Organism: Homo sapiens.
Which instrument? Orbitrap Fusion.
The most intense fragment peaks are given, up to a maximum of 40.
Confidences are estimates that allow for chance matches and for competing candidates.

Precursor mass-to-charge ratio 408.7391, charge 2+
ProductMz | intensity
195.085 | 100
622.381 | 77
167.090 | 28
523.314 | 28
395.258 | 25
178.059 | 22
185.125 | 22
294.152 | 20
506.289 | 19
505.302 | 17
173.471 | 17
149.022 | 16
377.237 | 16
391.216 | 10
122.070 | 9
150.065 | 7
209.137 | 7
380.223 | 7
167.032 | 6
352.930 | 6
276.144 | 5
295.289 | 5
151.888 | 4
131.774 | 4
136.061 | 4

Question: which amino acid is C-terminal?
Arginine [R].

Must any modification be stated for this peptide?
Yes, it has a heavy SILAC label on R7.

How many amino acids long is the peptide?
Its length is 7 residues.

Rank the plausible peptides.
- GHVQPIR(+10) (confident, 99%)

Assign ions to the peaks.
195.09 -> b2 | 622.38 -> y5 | 167.09 -> a2 | 523.31 -> y4 | 395.26 -> y3 | 185.13 -> y1 | 294.15 -> b3 | 506.29 -> y4-NH3 | 505.30 -> y4-H2O | 380.22 -> y6^2 | 276.14 -> b3-H2O

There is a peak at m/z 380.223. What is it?
It is y6^2 at m/z 380.223: the last 6 residues (HVQPIR), charge 2+.

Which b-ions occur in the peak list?
b2 and b3.

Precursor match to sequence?
That is an error of -0.6 ppm, since the calculated m/z is 408.7393.

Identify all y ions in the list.
y1, y3, y4, y5 and y6.